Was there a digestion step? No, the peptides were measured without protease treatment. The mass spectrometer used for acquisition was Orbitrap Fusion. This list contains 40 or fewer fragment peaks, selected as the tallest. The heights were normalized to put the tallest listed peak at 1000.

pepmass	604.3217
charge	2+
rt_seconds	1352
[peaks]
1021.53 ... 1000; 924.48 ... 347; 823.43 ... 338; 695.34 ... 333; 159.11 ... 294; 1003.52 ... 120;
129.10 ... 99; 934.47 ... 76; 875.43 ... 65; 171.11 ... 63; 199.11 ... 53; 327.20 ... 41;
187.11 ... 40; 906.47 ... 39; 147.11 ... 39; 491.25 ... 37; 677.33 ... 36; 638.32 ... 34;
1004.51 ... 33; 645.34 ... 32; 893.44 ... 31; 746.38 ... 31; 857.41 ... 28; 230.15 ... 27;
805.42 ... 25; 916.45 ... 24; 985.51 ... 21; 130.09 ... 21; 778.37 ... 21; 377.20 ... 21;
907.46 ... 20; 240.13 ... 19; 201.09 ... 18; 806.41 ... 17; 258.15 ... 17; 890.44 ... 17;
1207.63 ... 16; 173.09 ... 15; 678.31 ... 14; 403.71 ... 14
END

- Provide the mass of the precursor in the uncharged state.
  The calculation (m/z − 1.00728) × 2 returns 1206.629 Da.

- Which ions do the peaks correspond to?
  - 147.11: y1
- 377.20: y3
- 491.25: y4
- 638.32: y5
- 695.34: y6
- 823.43: y7
- 924.48: y8
- 1021.53: y9
- 187.11: b2
- 129.10: y1-H2O
- 130.09: y1-NH3
- 258.15: y2-H2O
- 677.33: y6-H2O
- 678.31: y6-NH3
- 805.42: y7-H2O
- 806.41: y7-NH3
- 403.71: y7-NH3^2
- 906.47: y8-H2O
- 907.46: y8-NH3
- 1003.52: y9-H2O
- 1004.51: y9-NH3
- 159.11: a2
- 1207.63: parent
- 171.11: internal PT-CO
- 199.11: internal PT
- 230.15: internal TK
- 327.20: internal PTK
- 645.34: internal PTKGFN

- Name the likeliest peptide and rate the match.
  SVPTKGFNTEK (confidence 0.99)

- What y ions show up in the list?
  y1, y3, y4, y5, y6, y7, y8 and y9.

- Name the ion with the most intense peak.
  At m/z 1021.53: y9, corresponding to the last 9 residues (PTKGFNTEK), charge 1+.

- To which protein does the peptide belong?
  ADP-ribosylation factor-like protein 4D (ARL4D, P49703), residues 49 to 59.

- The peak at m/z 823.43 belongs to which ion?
  Peak m/z 823.43 -> y7: the last 7 residues (KGFNTEK), charge 1+.